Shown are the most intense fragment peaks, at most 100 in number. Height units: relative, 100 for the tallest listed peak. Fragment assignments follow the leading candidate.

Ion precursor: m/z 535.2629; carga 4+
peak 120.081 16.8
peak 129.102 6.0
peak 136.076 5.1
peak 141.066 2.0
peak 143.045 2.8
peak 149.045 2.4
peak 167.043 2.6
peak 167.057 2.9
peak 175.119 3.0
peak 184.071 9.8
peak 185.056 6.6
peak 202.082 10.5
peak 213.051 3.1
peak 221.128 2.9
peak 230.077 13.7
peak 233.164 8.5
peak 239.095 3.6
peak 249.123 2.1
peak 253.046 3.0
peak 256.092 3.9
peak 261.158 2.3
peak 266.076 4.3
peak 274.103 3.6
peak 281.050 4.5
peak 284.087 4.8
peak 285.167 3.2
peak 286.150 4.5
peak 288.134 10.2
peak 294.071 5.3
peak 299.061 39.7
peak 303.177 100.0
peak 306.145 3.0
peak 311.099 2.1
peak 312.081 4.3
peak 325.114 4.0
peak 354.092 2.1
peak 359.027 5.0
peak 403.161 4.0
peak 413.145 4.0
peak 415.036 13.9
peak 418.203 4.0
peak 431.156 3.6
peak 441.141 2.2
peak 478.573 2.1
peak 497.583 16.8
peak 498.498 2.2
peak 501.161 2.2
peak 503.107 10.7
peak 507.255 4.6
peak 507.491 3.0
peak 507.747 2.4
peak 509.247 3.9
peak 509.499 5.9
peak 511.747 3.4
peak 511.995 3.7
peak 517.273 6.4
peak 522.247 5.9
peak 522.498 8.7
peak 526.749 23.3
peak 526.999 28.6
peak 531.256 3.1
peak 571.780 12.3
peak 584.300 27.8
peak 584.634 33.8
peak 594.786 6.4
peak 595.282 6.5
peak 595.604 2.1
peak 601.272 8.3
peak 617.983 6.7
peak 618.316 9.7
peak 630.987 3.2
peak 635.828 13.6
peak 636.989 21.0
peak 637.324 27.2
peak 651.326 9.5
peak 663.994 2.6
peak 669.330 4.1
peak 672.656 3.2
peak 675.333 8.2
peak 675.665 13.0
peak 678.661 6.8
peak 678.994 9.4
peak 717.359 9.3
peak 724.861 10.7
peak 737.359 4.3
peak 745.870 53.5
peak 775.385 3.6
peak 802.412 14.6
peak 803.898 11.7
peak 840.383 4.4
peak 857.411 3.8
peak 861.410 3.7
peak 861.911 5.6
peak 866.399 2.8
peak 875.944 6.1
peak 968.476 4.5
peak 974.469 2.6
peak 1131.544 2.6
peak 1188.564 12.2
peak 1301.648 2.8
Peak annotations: {"y_1": 175.119, "y_2": 303.177, "y_3": 418.203, "y_4": 517.273, "y_7": 857.411, "y_8^2": 507.255, "y_9^2": 571.780, "y_10^2": 635.828, "y_11^2": 717.359, "y_11^3": 478.573, "y_12^2": 745.870, "y_12^3": 497.583, "y_13^2": 802.412, "y_14^2": 875.944, "y_14^3": 584.300, "y_15^3": 617.983, "y_16^3": 636.989, "y_17^3": 675.333, "b_2": 230.077, "y_2-18": 285.167, "y_2-17": 286.150, "y_7-17": 840.383, "y_12-17^2": 737.359, "b_2-17": 213.051, "a_2": 202.082, "internal-TF-28": 221.128, "internal-FI-28": 233.164, "internal-TF": 249.123, "internal-DGT-18": 256.092, "internal-FI": 261.158, "internal-DGT": 274.103, "internal-GTF-18": 288.134, "internal-GTF": 306.145, "imm F": 120.081, "imm Y": 136.076, "y_14^3+i": 584.634, "y_15^3+i": 618.316, "y_16^3+i": 637.324, "y_17^3+i": 675.665}
Peptide call: NDGTFIGYKERPQDVDQR (0.99)
Formula: C91H140N28O32
Precursor error: +1.7 ppm
Intensity explained: 57%
Cleavages seen: 15 of 17
From protein: RAC-alpha serine/threonine-protein kinase (AKT1, P31749)
Location: 31-48
Protein's organism: Homo sapiens
Precursor neutral mass: 2137.022 Da

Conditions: Species sampled: Homo sapiens. The peptides come from proteins digested with trypsin. Fragmentation mode: HCD.